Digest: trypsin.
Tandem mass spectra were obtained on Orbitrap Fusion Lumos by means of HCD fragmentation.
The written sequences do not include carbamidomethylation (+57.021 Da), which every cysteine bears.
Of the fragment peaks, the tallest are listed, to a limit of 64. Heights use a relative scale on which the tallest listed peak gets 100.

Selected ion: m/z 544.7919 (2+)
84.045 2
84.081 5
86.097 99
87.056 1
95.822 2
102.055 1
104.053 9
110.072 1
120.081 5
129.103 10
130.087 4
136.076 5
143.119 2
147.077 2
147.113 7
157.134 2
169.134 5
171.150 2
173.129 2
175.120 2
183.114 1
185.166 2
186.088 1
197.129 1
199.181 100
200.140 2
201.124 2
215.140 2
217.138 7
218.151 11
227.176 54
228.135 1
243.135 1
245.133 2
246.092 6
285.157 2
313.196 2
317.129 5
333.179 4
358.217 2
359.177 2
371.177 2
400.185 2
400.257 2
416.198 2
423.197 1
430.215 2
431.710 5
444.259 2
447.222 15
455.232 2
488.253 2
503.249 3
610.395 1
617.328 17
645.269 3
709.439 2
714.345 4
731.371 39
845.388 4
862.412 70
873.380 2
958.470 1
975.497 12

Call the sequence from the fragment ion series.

The precursor at m/z 544.7919, charge 2+, has a neutral mass of 1087.569 Da.

y series | from C-terminus | start H2O + H+ (19.018):
y1 147.113: +128.095 = K
y2 218.151: +71.038 = A
y3 333.179: +115.028 = D
y4 447.222: +114.043 = N
y6 617.328: +170.106 = a mass that would fit A + V, or G + L/I
y7 731.371: +114.043 = N
y8 862.412: +131.041 = M
y9 975.497: +113.085 = L/I
Beyond the last y ion, up to the whole peptide (MH+): 113.08 = L/I

b ladder (N-terminus first), start = proton (1.007):
b2 227.176: +226.169 = a gap consistent with L/I + L/I
b3 358.217: +131.041 = M

So far the sequence reads LLMN{170.106}NDAK, with masses in place of the unread parts. Mass does not tell L from I, so L stands for either.

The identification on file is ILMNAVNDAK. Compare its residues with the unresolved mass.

170.106 = AV (calculated 170.106)
The peptide's calculated mass is 1087.570 Da.

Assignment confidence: high, 99%
Ion assignments: 84.081 is imm K-NH3, 86.097 is imm L/I, 87.056 is imm N, 104.053 is imm M, 129.103 is y1-H2O, 130.087 is y1-NH3, 147.113 is y1, 186.088 is NA internal, 199.181 is a2, 200.140 is y2-H2O, 201.124 is y2-NH3, 217.138 is LM-CO internal, 218.151 is y2, 227.176 is b2, 245.133 is LM internal, 246.092 is MN internal, 285.157 is NAV internal, 317.129 is MNA internal, 333.179 is y3, 358.217 is b3, 359.177 is LMN internal, 400.185 is AVND internal, 416.198 is MNAV internal, 423.197 is y8-NH3 2+, 430.215 is LMNA internal, 431.710 is y8 2+, 447.222 is y4, 455.232 is b4-NH3, 488.253 is y9 2+, 617.328 is y6, 714.345 is y7-NH3, 731.371 is y7, 845.388 is y8-NH3, 862.412 is y8, 958.470 is y9-NH3, 975.497 is y9